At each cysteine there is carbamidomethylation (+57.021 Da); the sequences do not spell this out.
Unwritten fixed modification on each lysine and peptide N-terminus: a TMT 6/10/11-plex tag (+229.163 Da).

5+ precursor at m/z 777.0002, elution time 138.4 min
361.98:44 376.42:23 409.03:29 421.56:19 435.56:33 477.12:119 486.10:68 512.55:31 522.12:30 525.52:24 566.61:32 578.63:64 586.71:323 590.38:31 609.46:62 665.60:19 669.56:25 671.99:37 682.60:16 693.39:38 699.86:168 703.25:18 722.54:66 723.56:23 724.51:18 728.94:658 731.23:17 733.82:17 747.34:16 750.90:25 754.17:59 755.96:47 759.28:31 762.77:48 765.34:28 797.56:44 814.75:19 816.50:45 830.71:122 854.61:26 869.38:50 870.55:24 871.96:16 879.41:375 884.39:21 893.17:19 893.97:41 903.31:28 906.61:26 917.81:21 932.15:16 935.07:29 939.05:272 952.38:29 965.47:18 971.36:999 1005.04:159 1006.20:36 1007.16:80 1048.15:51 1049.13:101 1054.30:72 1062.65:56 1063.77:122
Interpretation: HLEIFTPPGGGGHGGAAPELPPAQPRPDAGGDFYLR (prob. 0.90)
Chemical formula: C173[13C]4H263N48[15N]O50
Error: -0.0 ppm
Backbone bonds with an ion: 7 of 35
Source protein: Forkhead box protein K2 (FOXK2, Q01167)
Position in protein: 79-114
Organism: Homo sapiens
Annotation: [(971.36, "y30³⁺"), (879.41, "y16²⁺"), (939.05, "y29³⁺"), (699.86, "y19³⁺"), (1005.04, "y31³⁺"), (830.71, "y15²⁺ or y24³⁺"), (477.12, "b6-H2O²⁺"), (722.54, "b4"), (609.46, "b3"), (723.56, "b4+i")]

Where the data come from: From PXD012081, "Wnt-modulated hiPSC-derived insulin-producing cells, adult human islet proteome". The sample analysed here came from Homo sapiens. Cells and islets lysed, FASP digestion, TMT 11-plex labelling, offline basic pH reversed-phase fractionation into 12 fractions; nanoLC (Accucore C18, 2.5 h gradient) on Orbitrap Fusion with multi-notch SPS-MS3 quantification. Sample details: run type: fraction series; material: hiPSC-derived pancreatic endocrine cells and adult pancreatic islets (mixed in TMT pool); extract: basic pH reversed-phase peptide fraction. The protein sample was treated with trypsin for digestion. Mass spectrometer Orbitrap Fusion, fragmentation CID. Fragment m/z values are accurate only to about 0.5.